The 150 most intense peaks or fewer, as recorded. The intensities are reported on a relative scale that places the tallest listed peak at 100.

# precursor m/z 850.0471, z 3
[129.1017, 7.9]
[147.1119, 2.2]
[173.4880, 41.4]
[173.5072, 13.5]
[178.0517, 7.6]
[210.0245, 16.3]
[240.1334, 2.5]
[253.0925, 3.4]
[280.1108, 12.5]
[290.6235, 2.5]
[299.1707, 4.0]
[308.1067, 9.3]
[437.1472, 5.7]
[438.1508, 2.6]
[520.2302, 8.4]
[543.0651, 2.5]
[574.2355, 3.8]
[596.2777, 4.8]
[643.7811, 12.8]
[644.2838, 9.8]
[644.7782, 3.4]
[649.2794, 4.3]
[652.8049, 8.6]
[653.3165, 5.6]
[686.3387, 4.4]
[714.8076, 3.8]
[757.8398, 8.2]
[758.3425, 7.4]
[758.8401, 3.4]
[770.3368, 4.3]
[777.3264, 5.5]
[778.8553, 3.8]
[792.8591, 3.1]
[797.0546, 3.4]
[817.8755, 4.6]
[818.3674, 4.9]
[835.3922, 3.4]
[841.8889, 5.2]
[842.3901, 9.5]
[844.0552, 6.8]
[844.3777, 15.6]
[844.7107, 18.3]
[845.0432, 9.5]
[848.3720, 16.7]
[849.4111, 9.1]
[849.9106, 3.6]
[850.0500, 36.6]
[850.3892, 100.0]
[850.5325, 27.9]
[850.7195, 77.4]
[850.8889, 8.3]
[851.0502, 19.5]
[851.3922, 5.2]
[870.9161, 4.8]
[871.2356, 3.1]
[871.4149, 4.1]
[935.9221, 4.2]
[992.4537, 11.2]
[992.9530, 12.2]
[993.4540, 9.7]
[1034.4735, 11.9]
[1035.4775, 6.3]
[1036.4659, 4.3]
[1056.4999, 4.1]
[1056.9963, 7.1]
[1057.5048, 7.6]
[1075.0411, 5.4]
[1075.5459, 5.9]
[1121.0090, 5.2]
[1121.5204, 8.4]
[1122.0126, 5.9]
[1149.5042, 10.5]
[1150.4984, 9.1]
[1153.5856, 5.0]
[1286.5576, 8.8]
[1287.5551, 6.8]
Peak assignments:
253.0925  internal HD
280.1108  a2
299.1707  internal VAQ
308.1067  b2
437.1472  b3
438.1508  b3 isotope
520.2302  y4
596.2777  b10++
643.7811  y11++
644.2838  y11++ isotope
649.2794  y5
714.8076  y13++
757.8398  b13++
758.3425  b13++ isotope
758.8401  b13++ 2nd isotope
770.3368  y14-NH3++
777.3264  y6
778.8553  y14++
835.3922  y15++
841.8889  b15-H2O++
842.3901  b15-NH3++
844.0552  p-H2O+++
844.3777  p-NH3+++
844.7107  p-NH3+++ isotope
845.0432  p-NH3+++ 2nd isotope
848.3720  y7
850.0500  p+++
850.3892  p+++ isotope
850.7195  p+++ 2nd isotope
851.0502  p+++ 3rd isotope
870.9161  y16++
871.4149  y16++ isotope
992.4537  b8
993.4540  b8 isotope
1034.4735  y9
1035.4775  y9 isotope
1056.4999  y19++
1056.9963  y19++ isotope
1057.5048  y19++ 2nd isotope
1121.0090  y20++
1121.5204  y20++ isotope
1122.0126  y20++ 2nd isotope
1149.5042  y10
1150.4984  y10 isotope
1286.5576  y11
1287.5551  y11 isotope
Candidate sequences:
#1 C[+57.0215]FEKNEAIQAAHDSVAQEGQC[+57.0215]R [almost certain]
Modified residues: carbamidomethylation on C1 and carbamidomethylation on C21; Calculated mass: 2547.1231 Da; Precursor mass error: -1.4 ppm; Share of listed intensity explained: 70%; Bond coverage: 14 of 21; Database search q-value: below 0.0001; From protein: Ubiquitin carboxyl-terminal hydrolase isozyme L1 (Uchl1, Q9R0P9); Protein positions: 132-153; Neutral mass: 2547.119 Da; Residues the ladder does not order: C1-F2, K4-E6, S14-V15, G19-R22

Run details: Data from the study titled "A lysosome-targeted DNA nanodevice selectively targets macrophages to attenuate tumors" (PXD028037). Source species: Mus musculus. Protease used: trypsin. The mass spectrometer used was Orbitrap Fusion Lumos, with HCD as the fragmentation method.